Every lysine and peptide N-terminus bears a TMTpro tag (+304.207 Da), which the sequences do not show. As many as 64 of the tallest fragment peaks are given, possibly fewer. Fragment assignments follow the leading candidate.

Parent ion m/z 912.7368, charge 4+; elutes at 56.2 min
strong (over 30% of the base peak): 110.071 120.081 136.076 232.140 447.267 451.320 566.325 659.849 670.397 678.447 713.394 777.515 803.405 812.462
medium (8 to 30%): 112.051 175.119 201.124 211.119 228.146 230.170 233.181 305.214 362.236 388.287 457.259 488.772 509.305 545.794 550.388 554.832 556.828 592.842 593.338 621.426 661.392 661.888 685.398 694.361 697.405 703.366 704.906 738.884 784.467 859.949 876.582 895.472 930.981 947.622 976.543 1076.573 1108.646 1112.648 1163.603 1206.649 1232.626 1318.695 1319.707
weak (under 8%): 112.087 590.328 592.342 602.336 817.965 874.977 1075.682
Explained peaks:
451.320 y1 +K
550.388 y2 +V
621.426 y3 +A
678.447 y4 +G
777.515 y5 +V
876.582 y6 +V
947.622 y7 +A
1075.682 y8 +Q
976.543 b6
488.772 b6^2+
545.794 b8^2+ +GG
602.336 b9^2+ +L
1318.695 b10 +D
659.849 b10^2+
703.366 b11^2+ +S
738.884 b12^2+ +A
803.405 b13^2+ +E
859.949 b14^2+ +L
895.472 b15^2+ +A
930.981 b16^2+ +A
694.361 b11-18^2+
110.071 imm(H)
112.087 imm(R-17)
305.214 cleaved tag
1319.707 b10 isotope
Top hit: RLEASDGGLDSAELAAELGM[Oxidation]EHQAVVGAVK
Reliability: 0.99
Modifications: oxidation on M20
Matched intensity: 38%
Bond coverage: 18 of 29
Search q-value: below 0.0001
Organism: Homo sapiens
Precursor neutral mass: 3646.918 Da
Order taken from the database: R1-D6, E17-H22

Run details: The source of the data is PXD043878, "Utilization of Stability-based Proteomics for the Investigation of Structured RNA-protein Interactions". This one is from Homo sapiens. Sample details: strain: LNCaP; material: nuclear lysate. The protein sample was treated with trypsin for digestion. Run on Orbitrap Exploris 480, fragmented with HCD.